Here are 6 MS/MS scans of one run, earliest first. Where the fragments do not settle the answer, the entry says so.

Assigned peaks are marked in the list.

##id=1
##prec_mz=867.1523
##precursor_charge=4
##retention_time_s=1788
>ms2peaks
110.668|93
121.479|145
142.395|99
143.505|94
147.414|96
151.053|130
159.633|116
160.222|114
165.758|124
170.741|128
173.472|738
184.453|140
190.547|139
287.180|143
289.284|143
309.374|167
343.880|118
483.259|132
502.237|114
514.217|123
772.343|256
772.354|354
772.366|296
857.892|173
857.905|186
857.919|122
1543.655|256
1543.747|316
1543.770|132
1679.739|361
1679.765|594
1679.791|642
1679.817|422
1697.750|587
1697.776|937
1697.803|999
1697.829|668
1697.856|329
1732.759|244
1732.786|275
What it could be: none found
Observed mass: 3464.580 Da

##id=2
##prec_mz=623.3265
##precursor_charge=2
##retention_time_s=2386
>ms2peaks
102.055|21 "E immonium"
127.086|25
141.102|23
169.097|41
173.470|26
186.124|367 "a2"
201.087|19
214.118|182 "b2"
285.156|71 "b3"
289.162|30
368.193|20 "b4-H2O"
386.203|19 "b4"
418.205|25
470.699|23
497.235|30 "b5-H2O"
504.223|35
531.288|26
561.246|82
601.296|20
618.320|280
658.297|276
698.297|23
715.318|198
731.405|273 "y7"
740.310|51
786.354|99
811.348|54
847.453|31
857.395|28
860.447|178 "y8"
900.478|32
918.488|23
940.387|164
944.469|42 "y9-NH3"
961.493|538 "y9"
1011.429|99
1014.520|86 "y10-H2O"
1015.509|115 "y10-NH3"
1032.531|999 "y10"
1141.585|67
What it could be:
1. NVATETQLKGGQ (90%)
Calculated mass: 1244.6361 Da; Bond coverage: 4 of 11; Protein match: Ligand-dependent nuclear receptor-interacting factor 1 (LRIF1, Q5T3J3); Organism: Homo sapiens; Observed mass: 1244.638 Da
Another precursor seems to contribute: SPEPEAEAEAAAGPGPCER (3+, m/z 623.28): 504.223 y4 | 561.246 y5 | 658.297 y6 | 715.318 y7 | 740.310 b7 | 786.354 y8 | 811.348 b8 | 857.395 y9 | 940.387 b9 | 1011.429 b10

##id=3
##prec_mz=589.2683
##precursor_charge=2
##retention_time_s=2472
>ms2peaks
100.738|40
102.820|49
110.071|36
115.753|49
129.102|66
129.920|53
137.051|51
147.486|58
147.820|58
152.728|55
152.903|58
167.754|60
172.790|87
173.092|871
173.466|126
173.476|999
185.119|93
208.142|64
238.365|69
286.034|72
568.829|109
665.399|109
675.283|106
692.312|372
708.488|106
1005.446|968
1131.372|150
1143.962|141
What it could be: not identified
Observed mass: 1176.522 Da

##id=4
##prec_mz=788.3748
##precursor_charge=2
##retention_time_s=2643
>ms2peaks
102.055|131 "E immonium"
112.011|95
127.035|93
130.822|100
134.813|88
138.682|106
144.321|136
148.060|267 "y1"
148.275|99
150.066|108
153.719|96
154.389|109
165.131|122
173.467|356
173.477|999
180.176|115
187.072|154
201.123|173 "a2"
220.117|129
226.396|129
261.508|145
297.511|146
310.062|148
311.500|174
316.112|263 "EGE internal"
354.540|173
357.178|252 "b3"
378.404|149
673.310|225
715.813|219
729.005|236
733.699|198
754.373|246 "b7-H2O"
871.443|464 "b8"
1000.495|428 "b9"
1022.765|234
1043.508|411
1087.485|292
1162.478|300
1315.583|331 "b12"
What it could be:
1. DIQKDTAVEGEEIE (80%)
Observed mass: 1574.735 Da

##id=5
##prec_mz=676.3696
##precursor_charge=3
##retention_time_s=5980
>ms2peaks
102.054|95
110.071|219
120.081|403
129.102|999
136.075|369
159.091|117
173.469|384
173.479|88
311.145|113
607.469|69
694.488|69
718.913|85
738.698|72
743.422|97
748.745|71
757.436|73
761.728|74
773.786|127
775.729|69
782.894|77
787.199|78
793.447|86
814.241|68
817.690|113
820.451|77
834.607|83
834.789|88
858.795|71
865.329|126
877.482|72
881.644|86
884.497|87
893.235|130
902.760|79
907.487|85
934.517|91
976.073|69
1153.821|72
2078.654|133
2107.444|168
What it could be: no peptide assigned
Observed mass: 2026.087 Da

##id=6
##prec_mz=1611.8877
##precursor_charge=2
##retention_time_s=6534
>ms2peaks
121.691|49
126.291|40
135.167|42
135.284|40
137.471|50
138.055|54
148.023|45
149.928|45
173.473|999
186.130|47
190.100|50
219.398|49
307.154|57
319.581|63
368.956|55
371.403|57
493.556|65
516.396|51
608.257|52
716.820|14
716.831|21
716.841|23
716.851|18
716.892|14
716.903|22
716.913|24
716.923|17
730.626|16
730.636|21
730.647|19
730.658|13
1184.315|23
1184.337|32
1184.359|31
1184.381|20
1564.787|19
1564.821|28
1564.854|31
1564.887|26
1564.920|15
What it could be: no reliable match
Observed mass: 3221.761 Da

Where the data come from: Source species: Homo sapiens. Peptides presented by HLA-DQ8 were immunopurified from one EBV-transformed B lymphoblastoid cell line to identify linear, spliced and modified peptides. The design is a single sample split into HPLC fractions, with no comparison between conditions. The sample: material: B lymphoblastoid cells (EBV-transformed), HLA-DQ8 immunopurified peptides; extract: anti-HLA-DQ immunoaffinity, acid elution. The spectra come from peptides that were not subjected to protease digestion. The mass spectrometer was Orbitrap Fusion.